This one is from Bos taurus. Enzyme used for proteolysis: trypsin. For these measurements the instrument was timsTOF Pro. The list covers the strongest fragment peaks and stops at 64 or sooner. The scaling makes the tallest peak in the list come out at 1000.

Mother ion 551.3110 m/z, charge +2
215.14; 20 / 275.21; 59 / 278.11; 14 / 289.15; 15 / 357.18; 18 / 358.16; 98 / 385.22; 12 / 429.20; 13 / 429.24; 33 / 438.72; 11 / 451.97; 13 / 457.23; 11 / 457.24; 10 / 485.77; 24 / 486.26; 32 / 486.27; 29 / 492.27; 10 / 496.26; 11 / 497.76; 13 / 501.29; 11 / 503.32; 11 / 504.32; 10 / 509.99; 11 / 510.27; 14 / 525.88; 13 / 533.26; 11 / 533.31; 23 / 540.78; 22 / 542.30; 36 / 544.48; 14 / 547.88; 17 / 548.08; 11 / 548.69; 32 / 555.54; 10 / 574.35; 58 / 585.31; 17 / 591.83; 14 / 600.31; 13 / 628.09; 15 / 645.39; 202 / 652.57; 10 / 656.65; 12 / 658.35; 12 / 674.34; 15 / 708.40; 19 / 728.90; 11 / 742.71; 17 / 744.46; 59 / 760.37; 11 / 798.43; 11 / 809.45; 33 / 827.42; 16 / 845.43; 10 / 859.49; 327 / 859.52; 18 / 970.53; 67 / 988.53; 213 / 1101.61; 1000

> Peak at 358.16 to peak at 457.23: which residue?
The interval measures 99.07 and matches valine (V), residue mass 99.07.

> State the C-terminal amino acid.
That is lysine (K).

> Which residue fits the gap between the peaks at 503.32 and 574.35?
The step is 71.03; alanine (A) has residue mass 71.04 and matches it.

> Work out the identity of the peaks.
mz,ion
215.14,a2
275.21,y2
358.16,b3
429.24,a4
457.23,b4
485.77,y9-H2O²⁺
486.26,y9-NH3²⁺
486.27,y9-H2O²⁺ iso1
503.32,y4
542.30,precursor-H2O²⁺
574.35,y5
645.39,y6
744.46,y7
827.42,b8
859.49,y8
970.53,y9-H2O
988.53,y9
1101.61,precursor

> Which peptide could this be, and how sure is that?
#1 IEDVAALDKK (firm)

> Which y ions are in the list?
y2, y4, y5, y6, y7, y8 and y9.

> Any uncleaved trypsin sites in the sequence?
No cut occurred after K9, so the count is 1.

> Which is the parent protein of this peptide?
Glycogen phosphorylase, liver form (PYGL, Q0VCM4), residues 716 to 725.

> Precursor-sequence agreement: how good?
The calculated value is m/z 551.3111, and the resulting error is -0.3 ppm.